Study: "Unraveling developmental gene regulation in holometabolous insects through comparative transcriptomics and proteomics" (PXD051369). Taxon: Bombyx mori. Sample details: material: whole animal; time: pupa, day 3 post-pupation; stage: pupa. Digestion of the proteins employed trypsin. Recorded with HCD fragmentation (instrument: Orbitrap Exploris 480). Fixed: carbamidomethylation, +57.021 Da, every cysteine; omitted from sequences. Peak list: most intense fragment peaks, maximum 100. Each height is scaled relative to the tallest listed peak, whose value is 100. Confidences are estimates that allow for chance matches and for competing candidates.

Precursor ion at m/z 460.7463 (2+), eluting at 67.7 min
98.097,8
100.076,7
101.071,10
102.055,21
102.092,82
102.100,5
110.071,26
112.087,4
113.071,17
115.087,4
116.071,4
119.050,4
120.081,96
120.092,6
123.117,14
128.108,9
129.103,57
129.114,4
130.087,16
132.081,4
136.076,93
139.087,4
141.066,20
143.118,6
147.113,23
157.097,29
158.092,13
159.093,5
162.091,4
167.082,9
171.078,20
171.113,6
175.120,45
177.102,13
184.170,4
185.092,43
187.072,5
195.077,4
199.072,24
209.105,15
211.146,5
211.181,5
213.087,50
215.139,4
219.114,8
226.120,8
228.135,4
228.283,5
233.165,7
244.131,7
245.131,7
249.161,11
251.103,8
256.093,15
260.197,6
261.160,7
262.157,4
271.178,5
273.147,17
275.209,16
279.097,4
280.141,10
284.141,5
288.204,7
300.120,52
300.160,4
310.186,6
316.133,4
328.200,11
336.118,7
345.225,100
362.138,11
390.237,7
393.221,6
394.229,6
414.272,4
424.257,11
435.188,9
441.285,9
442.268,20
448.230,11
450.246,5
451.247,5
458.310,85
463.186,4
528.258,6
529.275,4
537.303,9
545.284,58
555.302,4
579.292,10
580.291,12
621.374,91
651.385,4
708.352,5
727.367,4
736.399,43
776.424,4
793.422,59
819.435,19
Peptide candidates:
  (+26.02)-TGDYIGLR 0.85
PTMs: an acetaldehyde adduct on the N-terminus | Precursor mass error: +1.9 ppm | Intensity explained: 44% | Bond coverage: 7 of 7 | Order not fixed by the main ion series: none
Assignments:
- a1, 100.08
- R-NH3 immonium, 112.09
- R immonium, 129.11
- Y immonium, 136.08
- int IG-CO, 143.12
- a2, 157.10
- y1-NH3, 158.09
- b2-H2O, 167.08
- int IG, 171.11
- y1, 175.12
- b2, 185.09
- int DY-CO, 251.10
- y2-NH3, 271.18
- int DY, 279.10
- y2, 288.20
- b3, 300.12
- y3-NH3, 328.20
- int GDY, 336.12
- y3, 345.23
- a4, 435.19
- y4-NH3, 441.29
- y4, 458.31
- b4, 463.19
- y5, 621.37
- y6, 736.40
- y7, 793.42